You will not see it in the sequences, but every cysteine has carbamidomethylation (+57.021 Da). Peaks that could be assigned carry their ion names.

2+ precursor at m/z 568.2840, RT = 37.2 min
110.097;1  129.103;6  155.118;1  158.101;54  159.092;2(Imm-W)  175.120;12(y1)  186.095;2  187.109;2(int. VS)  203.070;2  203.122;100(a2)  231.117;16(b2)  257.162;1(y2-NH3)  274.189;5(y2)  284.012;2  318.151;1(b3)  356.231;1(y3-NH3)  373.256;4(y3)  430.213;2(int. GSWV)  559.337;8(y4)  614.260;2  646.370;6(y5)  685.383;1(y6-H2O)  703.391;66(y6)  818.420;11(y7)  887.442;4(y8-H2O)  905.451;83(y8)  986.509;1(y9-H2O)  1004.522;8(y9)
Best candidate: MVSDGSWVVR
Reliability: 0.99
Elemental formula: C49H78N14O15S | Calculated mass: 1134.5492 Da | Mass error: +3.8 ppm | Cleavages seen: 9 of 9 | Order taken from the database: none

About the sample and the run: The sample comes from Homo sapiens. Fragmented by HCD.